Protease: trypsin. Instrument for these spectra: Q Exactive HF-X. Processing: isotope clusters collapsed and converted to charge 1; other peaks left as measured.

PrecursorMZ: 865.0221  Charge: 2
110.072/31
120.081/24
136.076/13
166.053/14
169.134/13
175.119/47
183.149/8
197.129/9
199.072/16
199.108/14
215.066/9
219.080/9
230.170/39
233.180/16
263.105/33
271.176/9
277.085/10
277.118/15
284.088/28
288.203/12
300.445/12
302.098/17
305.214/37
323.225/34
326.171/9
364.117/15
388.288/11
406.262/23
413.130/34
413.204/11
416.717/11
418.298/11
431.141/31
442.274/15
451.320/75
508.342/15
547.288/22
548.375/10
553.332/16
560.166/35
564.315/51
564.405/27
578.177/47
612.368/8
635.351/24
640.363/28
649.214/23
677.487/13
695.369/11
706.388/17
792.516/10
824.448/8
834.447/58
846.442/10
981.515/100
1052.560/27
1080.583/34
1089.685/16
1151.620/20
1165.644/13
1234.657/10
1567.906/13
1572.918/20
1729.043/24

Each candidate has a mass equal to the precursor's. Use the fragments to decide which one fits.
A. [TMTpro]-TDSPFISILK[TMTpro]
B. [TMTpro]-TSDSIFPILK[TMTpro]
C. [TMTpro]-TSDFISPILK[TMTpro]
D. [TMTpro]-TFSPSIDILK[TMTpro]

Option D, [TMTpro]-TFSPSIDILK[TMTpro]. b and y ions that find a matching peak: 6 for A, 6 for B, 6 for C and 11 for D.

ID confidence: 99%
Explained peaks:
451.320: y1
305.214: cleaved tag
640.363: b3
564.405: y2
1052.560: b7
1729.043: p
120.081: imm(F)
406.262: b1
1089.685: y7
553.332: b2
677.487: y3
1165.644: b8
413.204: int PSID
792.516: y4
612.368: a3
824.448: b5